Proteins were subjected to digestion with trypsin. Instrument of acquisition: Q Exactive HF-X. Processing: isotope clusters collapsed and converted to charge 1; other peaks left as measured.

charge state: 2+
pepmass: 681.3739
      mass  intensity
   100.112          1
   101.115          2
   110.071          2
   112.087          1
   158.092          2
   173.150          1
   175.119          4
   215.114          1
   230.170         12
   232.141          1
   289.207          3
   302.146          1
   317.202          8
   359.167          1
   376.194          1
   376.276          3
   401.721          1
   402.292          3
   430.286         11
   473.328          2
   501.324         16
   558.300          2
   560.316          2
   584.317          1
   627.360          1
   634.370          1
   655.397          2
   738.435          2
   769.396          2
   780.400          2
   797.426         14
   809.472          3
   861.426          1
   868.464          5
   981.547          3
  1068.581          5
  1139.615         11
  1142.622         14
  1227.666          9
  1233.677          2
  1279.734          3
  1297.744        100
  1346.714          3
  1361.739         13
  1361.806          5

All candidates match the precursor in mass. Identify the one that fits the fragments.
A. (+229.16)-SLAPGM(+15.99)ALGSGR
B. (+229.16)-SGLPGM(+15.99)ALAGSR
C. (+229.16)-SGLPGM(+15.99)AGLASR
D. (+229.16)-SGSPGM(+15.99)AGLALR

Answer: A ((+229.16)-SLAPGM(+15.99)ALGSGR). Matched b and y ions: 9 for A, 2 for B, 2 for C and 3 for D.

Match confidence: 0.99
Matched peaks: 175.119 is y1, 232.141 is y2, 376.194 is y4, 560.316 is y6, 861.426 is y9, 317.202 is b1, 430.286 is b2, 501.324 is b3, 655.397 is b5, 158.092 is y1-NH3, 215.114 is y2-NH3, 302.146 is y3-NH3, 359.167 is y4-NH3, 797.426 is y9-CH4SO, 868.464 is y10-CH4SO, 981.547 is y11-CH4SO, 738.435 is b6-CH4SO, 809.472 is b7-CH4SO, 289.207 is a1, 402.292 is a2, 473.328 is a3, 1361.739 is precursor, 112.087 is imm. R-NH3, 230.170 is cleaved tag